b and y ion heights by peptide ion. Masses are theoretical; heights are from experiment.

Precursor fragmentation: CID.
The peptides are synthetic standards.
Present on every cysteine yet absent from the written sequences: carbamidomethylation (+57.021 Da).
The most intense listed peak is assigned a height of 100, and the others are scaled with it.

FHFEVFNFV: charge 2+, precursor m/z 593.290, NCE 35
265.155 10 (y(2))
285.135 1 (b(2))
379.198 5 (y(3))
461.216 6 (b(7) 2+)
519.756 2 (y(8) 2+)
526.266 37 (y(4))
534.751 100 (b(8) 2+)
561.246 7 (b(4))
625.334 2 (y(5))
660.314 14 (b(5))
807.382 10 (b(6))
921.425 24 (b(7))
1068.494 9 (b(8))

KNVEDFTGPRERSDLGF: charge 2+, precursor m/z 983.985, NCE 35
471.256 2 (b(4))
586.283 11 (b(5))
617.812 4 (y(11) 2+)
691.347 44 (y(12) 2+)
694.352 9 (y(6))
715.363 6 (b(12) 2+)
733.352 1 (b(6))
748.860 15 (y(13) 2+)
758.879 4 (b(13) 2+)
813.381 2 (y(14) 2+)
816.392 100 (b(14) 2+)
823.394 4 (y(7))
834.399 2 (b(7))
862.916 3 (y(15) 2+)
872.934 6 (b(15) 2+)
891.421 1 (b(8))
901.445 12 (b(16) 2+)
919.937 11 (y(16) 2+)
1076.548 2 (y(9))
1133.570 2 (y(10))
1144.575 2 (b(10))
1234.617 1 (y(11))
1273.617 5 (b(11))
1381.686 15 (y(12))
1496.713 1 (y(13))

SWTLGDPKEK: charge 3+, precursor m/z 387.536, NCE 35
251.155 65 (y(4) 2+)
274.119 23 (b(2))
337.179 4 (y(6) 2+)
375.166 4 (b(3))
393.721 3 (y(7) 2+)
444.245 100 (y(8) 2+)
488.250 1 (b(4))
501.303 3 (y(4))
507.748 8 (b(9) 2+)
537.285 3 (y(9) 2+)
660.299 7 (b(6))
673.352 5 (y(6))

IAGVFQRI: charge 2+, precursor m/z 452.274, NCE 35
185.128 26 (b(2))
242.150 12 (b(3))
282.169 2 (y(4) 2+)
288.203 6 (y(2))
341.218 30 (b(4))
360.214 4 (y(6) 2+)
386.727 15 (b(7) 2+)
395.732 28 (y(7) 2+)
416.262 14 (y(3))
488.287 5 (b(5))
563.330 100 (y(4))
616.345 2 (b(6))
662.398 5 (y(5))
719.420 73 (y(6))
772.446 2 (b(7))
790.457 12 (y(7))

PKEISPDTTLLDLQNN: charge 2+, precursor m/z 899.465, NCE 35
355.198 7 (b(3))
375.162 10 (y(3))
468.282 23 (b(4))
485.248 2 (b(9) 2+)
488.246 16 (y(4))
541.790 2 (b(10) 2+)
555.314 39 (b(5))
598.332 2 (b(11) 2+)
603.273 11 (y(5))
652.366 3 (b(6))
655.846 7 (b(12) 2+)
712.388 4 (b(13) 2+)
716.357 19 (y(6))
767.393 64 (b(7))
776.417 30 (b(14) 2+)
829.441 19 (y(7))
833.438 65 (b(15) 2+)
850.939 8 (y(15) 2+)
868.441 30 (b(8))
930.489 8 (y(8))
969.489 32 (b(9))
1031.537 14 (y(9))
1082.573 56 (b(10))
1195.657 100 (b(11))
1243.616 53 (y(11))
1310.684 83 (b(12))
1330.649 28 (y(12))
1423.768 50 (b(13))
1443.733 3 (y(13))
1551.826 24 (b(14))
1572.775 3 (y(14))

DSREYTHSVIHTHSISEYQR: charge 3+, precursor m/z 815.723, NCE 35
445.194 8 (b(7) 2+)
466.241 33 (y(3))
488.710 25 (b(8) 2+)
510.249 8 (y(8) 2+)
538.244 21 (b(9) 2+)
560.773 12 (y(9) 2+)
595.283 29 (y(4))
629.302 33 (y(10) 2+)
663.315 42 (b(11) 2+)
682.315 38 (y(5))
685.844 12 (y(11) 2+)
713.839 25 (b(12) 2+)
735.378 8 (y(12) 2+)
752.321 17 (b(6))
778.894 38 (y(13) 2+)
782.369 38 (b(13) 2+)
795.400 87 (y(6))
825.885 4 (b(14) 2+)
847.424 8 (y(14) 2+)
882.432 96 (y(7))
889.380 17 (b(7))
925.943 4 (b(16) 2+)
976.412 8 (b(8))
979.479 8 (y(16) 2+)
990.464 29 (b(17) 2+)
1019.490 100 (y(8))
1044.001 12 (y(17) 2+)
1071.996 12 (b(18) 2+)
1075.480 33 (b(9))
1120.538 71 (y(9))
1122.051 33 (y(18) 2+)
1136.025 12 (b(19) 2+)
1188.564 63 (b(10))
1257.597 33 (y(10))
1325.623 12 (b(11))
1370.681 8 (y(11))

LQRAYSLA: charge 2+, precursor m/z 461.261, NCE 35
203.139 13 (y(2))
235.148 3 (b(4) 2+)
242.150 8 (b(2))
290.171 11 (y(3))
316.679 2 (b(5) 2+)
360.195 15 (b(6) 2+)
398.251 10 (b(3))
404.719 2 (y(7) 2+)
416.737 100 (b(7) 2+)
453.234 24 (y(4))
469.288 7 (b(4))
524.271 4 (y(5))
632.352 33 (b(5))
680.373 19 (y(6))
719.383 52 (b(6))
808.431 2 (y(7))
832.468 11 (b(7))

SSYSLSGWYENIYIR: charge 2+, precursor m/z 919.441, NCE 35
288.203 8 (y(2))
338.135 1 (b(3))
425.167 3 (b(4))
451.266 63 (y(3))
485.753 3 (y(7) 2+)
538.251 6 (b(5))
564.350 14 (y(4))
607.304 7 (y(9) 2+)
625.283 7 (b(6))
650.820 2 (y(10) 2+)
678.393 32 (y(5))
682.304 4 (b(7))
707.362 3 (y(11) 2+)
750.878 8 (y(12) 2+)
807.436 47 (y(6))
868.384 16 (b(8))
970.499 100 (y(7))
1031.447 8 (b(9))
1156.579 38 (y(8))
1160.490 6 (b(10))
1213.600 73 (y(9))
1274.532 4 (b(11))
1300.632 79 (y(10))
1387.616 29 (b(12))
1413.716 9 (y(11))
1500.748 6 (y(12))
1550.680 6 (b(13))
1663.764 9 (b(14))